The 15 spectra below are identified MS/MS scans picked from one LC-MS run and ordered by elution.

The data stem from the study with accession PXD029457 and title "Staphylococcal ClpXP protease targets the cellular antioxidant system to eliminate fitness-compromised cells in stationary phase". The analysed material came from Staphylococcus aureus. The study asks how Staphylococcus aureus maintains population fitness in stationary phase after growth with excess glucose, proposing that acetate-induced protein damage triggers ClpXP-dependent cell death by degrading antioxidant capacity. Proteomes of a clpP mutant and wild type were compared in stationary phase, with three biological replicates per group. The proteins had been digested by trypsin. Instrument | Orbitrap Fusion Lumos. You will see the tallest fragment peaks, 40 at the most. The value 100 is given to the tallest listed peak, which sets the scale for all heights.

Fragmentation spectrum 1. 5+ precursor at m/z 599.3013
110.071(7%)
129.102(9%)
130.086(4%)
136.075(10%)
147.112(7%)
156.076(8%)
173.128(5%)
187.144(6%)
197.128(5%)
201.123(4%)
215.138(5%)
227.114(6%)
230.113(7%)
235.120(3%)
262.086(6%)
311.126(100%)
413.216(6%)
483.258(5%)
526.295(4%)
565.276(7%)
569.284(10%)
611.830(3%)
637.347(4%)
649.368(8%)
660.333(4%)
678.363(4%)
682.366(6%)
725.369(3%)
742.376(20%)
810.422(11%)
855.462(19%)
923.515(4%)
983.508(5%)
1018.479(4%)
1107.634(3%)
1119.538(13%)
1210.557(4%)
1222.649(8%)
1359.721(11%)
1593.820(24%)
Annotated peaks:
y4 569.284
y5 +L 682.366
y6 +Q 810.422
y7 +I 923.515
y9 +AL 1107.634
y10 +D 1222.649
y10^2 611.830
y11 +H 1359.721
y13 +PH 1593.820
b5 565.276
b6 +I 678.363
H immonium 110.071
Y immonium 136.075
ID: GLHQEISNDYLEPHHDALIQLHEQR (good, 90%)
Chemical formula: C130H198N40O42
Measured neutral mass: 2991.470 Da

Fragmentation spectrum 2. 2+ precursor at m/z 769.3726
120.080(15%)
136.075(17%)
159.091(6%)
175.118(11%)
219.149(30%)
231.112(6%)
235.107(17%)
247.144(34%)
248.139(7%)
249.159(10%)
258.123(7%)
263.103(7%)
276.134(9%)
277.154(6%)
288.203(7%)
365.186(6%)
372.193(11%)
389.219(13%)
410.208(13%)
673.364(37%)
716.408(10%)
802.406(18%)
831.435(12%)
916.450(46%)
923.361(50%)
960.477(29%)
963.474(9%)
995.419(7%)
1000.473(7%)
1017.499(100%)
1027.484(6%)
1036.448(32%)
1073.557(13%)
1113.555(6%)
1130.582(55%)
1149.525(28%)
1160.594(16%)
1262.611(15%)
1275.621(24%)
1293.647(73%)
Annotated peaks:
y8 923.361
y9 +I 1036.448
y10 +L 1149.525
b2 +QF 276.134
b3 +I 389.219
b11 1262.611
b2-H2O 258.123
b3-NH3 372.193
a2 248.139
F immonium 120.080
ID: QFILISENDSDEK (good, 90%)
Chemical formula: C66H104N16O26
Measured neutral mass: 1536.731 Da

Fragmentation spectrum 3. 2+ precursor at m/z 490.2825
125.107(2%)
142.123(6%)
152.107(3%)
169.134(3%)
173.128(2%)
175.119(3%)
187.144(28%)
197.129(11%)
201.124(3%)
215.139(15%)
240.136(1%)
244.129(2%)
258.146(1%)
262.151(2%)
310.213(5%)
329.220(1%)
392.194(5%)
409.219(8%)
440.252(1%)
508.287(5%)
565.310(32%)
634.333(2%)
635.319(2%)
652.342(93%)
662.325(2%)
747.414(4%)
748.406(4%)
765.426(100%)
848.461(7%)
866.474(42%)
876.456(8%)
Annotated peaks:
y1 +R 175.119
y2 +S 262.151
y3 +F 409.219
y4 +V 508.287
y5 +G 565.310
y6 +S 652.342
y7 +L 765.426
y8 +T 866.474
b2 +LT 215.139
y3-NH3 392.194
y6-H2O 634.333
y6-NH3 635.319
y7-H2O 747.414
y7-NH3 748.406
y8-H2O 848.461
b2-H2O 197.129
b3-H2O 310.213
a2 187.144
int. LS-CO 173.128
int. LS 201.124
int. LSG-H2O 240.136
int. SGV 244.129
int. LSG 258.146
ID: LTLSGVFSR (firm, 99%)
Chemical formula: C44H74N12O13
Measured neutral mass: 978.550 Da

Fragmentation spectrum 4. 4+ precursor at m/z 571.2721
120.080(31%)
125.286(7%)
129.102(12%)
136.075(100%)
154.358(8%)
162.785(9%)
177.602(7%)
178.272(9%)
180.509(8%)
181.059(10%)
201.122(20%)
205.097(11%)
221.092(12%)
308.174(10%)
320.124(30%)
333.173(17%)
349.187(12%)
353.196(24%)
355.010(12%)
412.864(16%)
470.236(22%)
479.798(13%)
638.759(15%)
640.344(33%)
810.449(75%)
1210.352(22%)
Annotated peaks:
y3 +GEK 333.173
y4 +H 470.236
y6 +GI 640.344
y8 +GI 810.449
b2 +YG 221.092
y1-H2O 129.102
int. GF 205.097
int. GIH 308.174
int. GFD 320.124
F immonium 120.080
Y immonium 136.075
ID: YGFDIEDDKM(ox)EIGIGIHGEK (good, 90%)
Chemical formula: C100H152N24O35S
Measured neutral mass: 2281.059 Da

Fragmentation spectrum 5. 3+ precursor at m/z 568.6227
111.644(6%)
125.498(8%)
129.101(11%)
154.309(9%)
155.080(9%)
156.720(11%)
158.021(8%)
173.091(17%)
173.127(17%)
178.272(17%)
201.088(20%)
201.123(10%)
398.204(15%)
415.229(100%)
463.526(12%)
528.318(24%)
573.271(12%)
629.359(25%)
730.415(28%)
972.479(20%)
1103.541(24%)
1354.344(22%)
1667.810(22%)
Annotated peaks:
y4 415.229
y5 +L 528.318
y6 +T 629.359
y7 +T 730.415
b2 +AE 201.088
y1-H2O 129.101
y4-NH3 398.204
y9-H2O 972.479
a2 173.091
int. TV-CO 173.127
int. TV 201.123
ID: AETVEALMETTLPNGK (good, 90%)
Chemical formula: C72H122N18O27S
Measured neutral mass: 1702.846 Da

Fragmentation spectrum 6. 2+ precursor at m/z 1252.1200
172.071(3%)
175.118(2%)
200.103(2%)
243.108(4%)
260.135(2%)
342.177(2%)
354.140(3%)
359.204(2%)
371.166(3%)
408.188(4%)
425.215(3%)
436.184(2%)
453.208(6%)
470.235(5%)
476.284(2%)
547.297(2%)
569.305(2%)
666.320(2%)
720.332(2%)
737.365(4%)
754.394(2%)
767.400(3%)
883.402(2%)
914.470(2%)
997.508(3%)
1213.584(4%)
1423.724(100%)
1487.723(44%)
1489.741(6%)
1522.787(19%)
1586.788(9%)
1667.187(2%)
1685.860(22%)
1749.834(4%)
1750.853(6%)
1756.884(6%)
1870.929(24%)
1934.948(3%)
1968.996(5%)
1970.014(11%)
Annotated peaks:
y1 +R 175.118
y4 +TSL 476.284
y7 +GYA 767.400
y8 +F 914.470
y13 1487.723
y14 +V 1586.788
y15 +Y 1749.834
y17 +NA 1934.948
b2 +GN 172.071
b3 +A 243.108
b4 +Q 371.166
b5 +V 470.235
b6 +V 569.305
b8 +NA 754.394
y9-CH4SO 997.508
y11-CH4SO 1213.584
y13-CH4SO 1423.724
y14-CH4SO 1522.787
y15-CH4SO 1685.860
y16-CH4SO 1756.884
y17-CH4SO 1870.929
b4-NH3 354.140
b5-NH3 453.208
b7-NH3 666.320
b8-NH3 737.365
ID: GNAQVVNAYVPLSEM(ox)FGYATSLR (firm, 99%)
Chemical formula: C111H171N29O35S
Measured neutral mass: 2502.225 Da

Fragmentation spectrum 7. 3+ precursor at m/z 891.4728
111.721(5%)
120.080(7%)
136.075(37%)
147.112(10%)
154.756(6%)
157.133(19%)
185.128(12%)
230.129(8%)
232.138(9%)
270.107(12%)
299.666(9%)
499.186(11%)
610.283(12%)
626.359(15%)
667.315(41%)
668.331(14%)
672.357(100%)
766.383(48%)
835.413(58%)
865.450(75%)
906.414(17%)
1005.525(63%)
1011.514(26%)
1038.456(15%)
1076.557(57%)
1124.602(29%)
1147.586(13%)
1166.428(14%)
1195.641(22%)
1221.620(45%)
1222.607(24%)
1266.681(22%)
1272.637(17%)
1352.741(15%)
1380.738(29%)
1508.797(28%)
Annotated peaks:
y2 +GR 232.138
y5 +NTY 610.283
y6 +G 667.315
y7 +V 766.383
y8 +V 865.450
y12 1221.620
b7 626.359
b14 1352.741
b16 +VG 1508.797
y11-NH3 1147.586
Y immonium 136.075
ID: GPSASLLVQNGTLNVGDAIVVGNTYGR (good, 90%)
Chemical formula: C115H190N34O39
Measured neutral mass: 2671.397 Da

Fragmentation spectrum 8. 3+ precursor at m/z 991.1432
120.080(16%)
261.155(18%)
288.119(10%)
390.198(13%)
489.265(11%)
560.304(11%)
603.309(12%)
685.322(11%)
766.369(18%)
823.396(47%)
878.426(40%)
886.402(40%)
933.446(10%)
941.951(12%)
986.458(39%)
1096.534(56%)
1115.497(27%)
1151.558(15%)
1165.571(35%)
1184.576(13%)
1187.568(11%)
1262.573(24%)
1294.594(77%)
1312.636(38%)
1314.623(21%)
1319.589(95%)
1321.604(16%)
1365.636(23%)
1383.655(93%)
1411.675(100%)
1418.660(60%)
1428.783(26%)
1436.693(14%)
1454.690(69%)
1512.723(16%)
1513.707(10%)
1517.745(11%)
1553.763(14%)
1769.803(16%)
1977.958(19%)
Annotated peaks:
y2 +NK 261.155
y3 +E 390.198
y4 +V 489.265
y5 +N 603.309
y6 +Y 766.369
y7 +G 823.396
y8 +Y 986.458
y9 +E 1115.497
y10 +F 1262.573
y11 +G 1319.589
y12 +V 1418.660
y13 +V 1517.745
b6 685.322
b8 +NS 886.402
b10 +PL 1096.534
b13 +SEA 1383.655
b14 +A 1454.690
b15 +V 1553.763
b11-H2O 1165.571
b12-H2O 1294.594
b13-H2O 1365.636
b14-H2O 1436.693
int. SEA 288.119
F immonium 120.080
ID: ATFDIHNSPLSEAAVVGFEYGYNVENK (firm, 99%)
Chemical formula: C134H195N33O44
Measured neutral mass: 2970.408 Da
Apparently also in the isolation window: EEAEEAGVEVGNM(ox)VTPYSEFEVLANDK/3 at m/z 991.45, with y5 560.304, y10 1151.558, y11 1314.623, y12 1411.675, y13 1512.723

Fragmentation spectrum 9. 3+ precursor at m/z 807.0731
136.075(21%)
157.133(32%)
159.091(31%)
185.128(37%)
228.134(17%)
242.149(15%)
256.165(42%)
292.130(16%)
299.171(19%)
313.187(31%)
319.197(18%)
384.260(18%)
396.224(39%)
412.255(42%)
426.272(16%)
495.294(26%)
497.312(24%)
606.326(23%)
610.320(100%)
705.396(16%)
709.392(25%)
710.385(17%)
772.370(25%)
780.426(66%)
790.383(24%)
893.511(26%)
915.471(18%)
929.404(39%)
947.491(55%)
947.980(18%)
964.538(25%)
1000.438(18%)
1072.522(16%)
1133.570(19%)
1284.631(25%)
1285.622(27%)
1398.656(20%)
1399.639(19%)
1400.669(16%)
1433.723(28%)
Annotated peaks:
y5 606.326
y6 +V 705.396
y8 +NQ 947.491
y9 +W 1133.570
b7 790.383
b7-H2O 772.370
W immonium 159.091
ID: HGFISFTPVGGWWNQVMLSQK (good, 90%)
Chemical formula: C114H163N29O28S
Measured neutral mass: 2418.197 Da

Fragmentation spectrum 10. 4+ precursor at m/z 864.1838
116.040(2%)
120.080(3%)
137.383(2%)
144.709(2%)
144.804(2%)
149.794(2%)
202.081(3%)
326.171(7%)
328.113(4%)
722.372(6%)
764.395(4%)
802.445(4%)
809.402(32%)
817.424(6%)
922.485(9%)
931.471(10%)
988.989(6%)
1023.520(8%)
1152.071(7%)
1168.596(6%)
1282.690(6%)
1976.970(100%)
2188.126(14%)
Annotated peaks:
y5^2 326.171
y6 +A 722.372
y7 +S 809.402
y8 +I 922.485
b7 764.395
b10 +LYQ 1168.596
b15^2 817.424
b17^2 +ID 931.471
b18 +D 1976.970
b18^2 988.989
int. DDP 328.113
F immonium 120.080
ID: LGIDHIDLYQLHGGTIDDPLDETISAFDELK (good, 90%)
Chemical formula: C154H237N37O53
Measured neutral mass: 3452.706 Da

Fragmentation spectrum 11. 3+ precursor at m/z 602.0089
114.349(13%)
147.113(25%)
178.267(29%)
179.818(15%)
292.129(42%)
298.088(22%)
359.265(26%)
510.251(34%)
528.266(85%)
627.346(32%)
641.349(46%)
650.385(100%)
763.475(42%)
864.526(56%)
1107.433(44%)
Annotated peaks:
y1 +K 147.113
y3 +IV 359.265
y5 +YQ 650.385
y6 +I 763.475
y7 +T 864.526
b5 528.266
b6 +I 641.349
b5-H2O 510.251
int. YQ 292.129
ID: IPSTEIVAETIYQIVK (good, 90%)
Chemical formula: C83H138N18O26
Measured neutral mass: 1803.005 Da

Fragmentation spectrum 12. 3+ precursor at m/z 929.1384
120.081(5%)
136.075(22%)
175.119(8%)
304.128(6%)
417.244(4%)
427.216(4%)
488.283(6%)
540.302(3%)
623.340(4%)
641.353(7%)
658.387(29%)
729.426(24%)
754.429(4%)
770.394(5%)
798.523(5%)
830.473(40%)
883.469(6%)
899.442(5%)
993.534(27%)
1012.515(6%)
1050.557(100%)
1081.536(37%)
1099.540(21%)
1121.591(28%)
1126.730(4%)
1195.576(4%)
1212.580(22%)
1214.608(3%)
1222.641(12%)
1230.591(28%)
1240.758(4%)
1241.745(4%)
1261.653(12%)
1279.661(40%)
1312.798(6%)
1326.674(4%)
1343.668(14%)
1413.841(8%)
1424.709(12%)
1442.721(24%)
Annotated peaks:
y1 +R 175.119
y3 +IE 417.244
y4 +A 488.283
y6 +GL 658.387
y7 +A 729.426
y8 +T 830.473
y9 +Y 993.534
y10 +G 1050.557
y11 +A 1121.591
y12 +T 1222.641
y13 +G 1279.661
y14 +Y 1442.721
b4 427.216
b5 +L 540.302
b6 +T 641.353
b7 +L 754.429
b8 +E 883.469
b9 +E 1012.515
b10 +S 1099.540
b11 +M 1230.591
b12 +I 1343.668
y13-H2O 1261.653
y14-H2O 1424.709
b6-H2O 623.340
b10-H2O 1081.536
b11-H2O 1212.580
Y immonium 136.075
ID: LPDTLTLEESMIYGTAGYTAGLAIER (firm, 99%)
Chemical formula: C123H197N29O42S
Measured neutral mass: 2784.393 Da

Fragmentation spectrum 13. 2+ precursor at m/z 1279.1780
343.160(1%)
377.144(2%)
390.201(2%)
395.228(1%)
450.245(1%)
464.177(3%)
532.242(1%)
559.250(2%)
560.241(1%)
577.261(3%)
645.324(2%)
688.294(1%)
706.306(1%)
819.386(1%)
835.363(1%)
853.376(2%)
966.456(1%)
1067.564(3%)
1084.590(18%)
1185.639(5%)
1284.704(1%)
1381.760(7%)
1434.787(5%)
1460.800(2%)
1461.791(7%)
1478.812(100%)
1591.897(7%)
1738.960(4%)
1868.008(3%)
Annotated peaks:
y4 450.245
y10 1084.590
y11 +T 1185.639
y12 +V 1284.704
y13 +P 1381.760
y14 +P 1478.812
y15 +L 1591.897
y16 +F 1738.960
y17 +E 1868.008
b5 577.261
b7 +IE 819.386
b8 +F 966.456
y10-NH3 1067.564
y14-H2O 1460.800
y14-NH3 1461.791
b5-H2O 559.250
int. NDI 343.160
int. FND 377.144
int. IEF 390.201
int. PPVT 395.228
int. SFND 464.177
ID: ISFNDIEFLPPVTPPNNVIAFGR (good, 90%)
Chemical formula: C120H181N29O33
Measured neutral mass: 2556.341 Da

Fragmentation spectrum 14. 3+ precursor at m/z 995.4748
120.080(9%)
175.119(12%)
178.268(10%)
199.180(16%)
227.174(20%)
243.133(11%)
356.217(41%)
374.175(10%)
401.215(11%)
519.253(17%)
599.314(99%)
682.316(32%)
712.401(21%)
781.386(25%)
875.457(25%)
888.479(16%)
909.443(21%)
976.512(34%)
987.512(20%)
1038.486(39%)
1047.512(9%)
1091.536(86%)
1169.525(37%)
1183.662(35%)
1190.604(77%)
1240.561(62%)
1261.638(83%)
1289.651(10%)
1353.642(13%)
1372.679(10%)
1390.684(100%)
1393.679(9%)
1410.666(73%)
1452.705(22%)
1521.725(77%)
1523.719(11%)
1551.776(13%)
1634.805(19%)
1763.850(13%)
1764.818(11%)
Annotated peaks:
y1 +R 175.119
y4 +TNE 519.253
y5 +Y 682.316
y6 +V 781.386
y7 +Q 909.443
y8 +E 1038.486
y9 +M 1169.525
y10 +A 1240.561
y11 +L 1353.642
y12 +G 1410.666
F immonium 120.080
ID: TLNNENGQSFIENLGLAMEQVYTNER (good, 90%)
Chemical formula: C126H198N36O46S
Measured neutral mass: 2983.403 Da

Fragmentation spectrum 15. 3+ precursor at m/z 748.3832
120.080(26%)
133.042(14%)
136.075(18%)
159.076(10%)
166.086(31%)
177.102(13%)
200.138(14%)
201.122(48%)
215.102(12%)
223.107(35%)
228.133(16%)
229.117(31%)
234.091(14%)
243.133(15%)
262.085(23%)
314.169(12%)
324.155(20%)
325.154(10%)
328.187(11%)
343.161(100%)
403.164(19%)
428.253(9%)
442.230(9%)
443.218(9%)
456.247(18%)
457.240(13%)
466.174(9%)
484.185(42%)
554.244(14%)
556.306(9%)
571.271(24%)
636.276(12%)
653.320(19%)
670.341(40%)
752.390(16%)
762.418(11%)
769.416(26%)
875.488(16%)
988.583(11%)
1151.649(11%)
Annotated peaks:
y6 762.418
y7 +I 875.488
y8 +L 988.583
y9 +Y 1151.649
b5 636.276
C(cam) immonium 133.042
Y immonium 136.075
ID: VVC(cam)NYLDDIYLIEEMLLK (good, 90%)
Chemical formula: C102H163N21O31S2
Measured neutral mass: 2242.128 Da